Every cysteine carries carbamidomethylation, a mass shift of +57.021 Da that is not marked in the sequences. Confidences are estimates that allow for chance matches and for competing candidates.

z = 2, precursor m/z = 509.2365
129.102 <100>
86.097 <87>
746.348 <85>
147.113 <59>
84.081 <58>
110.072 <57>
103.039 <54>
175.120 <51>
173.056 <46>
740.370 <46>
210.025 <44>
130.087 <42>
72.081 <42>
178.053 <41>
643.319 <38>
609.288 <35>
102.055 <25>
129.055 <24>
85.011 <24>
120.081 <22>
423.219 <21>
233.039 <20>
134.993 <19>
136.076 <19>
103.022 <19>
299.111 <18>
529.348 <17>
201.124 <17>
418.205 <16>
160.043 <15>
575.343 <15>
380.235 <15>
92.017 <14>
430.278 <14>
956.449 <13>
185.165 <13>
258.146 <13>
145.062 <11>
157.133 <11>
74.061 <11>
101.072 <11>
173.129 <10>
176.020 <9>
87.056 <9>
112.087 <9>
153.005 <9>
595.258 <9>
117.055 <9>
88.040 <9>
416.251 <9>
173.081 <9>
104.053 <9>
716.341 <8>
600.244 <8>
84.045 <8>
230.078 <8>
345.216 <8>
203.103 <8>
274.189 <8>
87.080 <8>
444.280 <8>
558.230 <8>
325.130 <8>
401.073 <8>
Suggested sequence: (carb)-EVHGEFEK
Assignment confidence: very likely, 85%
Mods: carbamylation on the N-terminus
Calculated monoisotopic mass: 1016.4563 Da
Share of listed intensity explained: 40%
Measured neutral mass: 1016.458 Da
Stretches of unproven order: G4-E7
Peak assignments: immonium V = 72.081, immonium E-H2O = 84.045, immonium K-NH3 = 84.081, immonium E = 102.055, immonium H = 110.072, immonium F = 120.081, y1-H2O+ = 129.102, y1-NH3+ = 130.087, a1+ = 145.062, y1+ = 147.113, b1+ = 173.056, y2-H2O+ = 258.146, y5+ = 609.288, y6+ = 746.348

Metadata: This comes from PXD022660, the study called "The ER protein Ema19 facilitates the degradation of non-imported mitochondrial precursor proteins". Species in the dataset: Chlamydomonas reinhardtii and Saccharomyces cerevisiae. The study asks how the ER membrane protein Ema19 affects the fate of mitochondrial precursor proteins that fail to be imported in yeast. Experimental condition: material: cell lysate; medium: full medium with 2% glucose; extract: GFP-Trap co-immunoprecipitation, on-bead tryptic digest. Digest: trypsin. The instrument used was Q Exactive HF. The software merged each recognised isotope cluster into one peak at charge 1.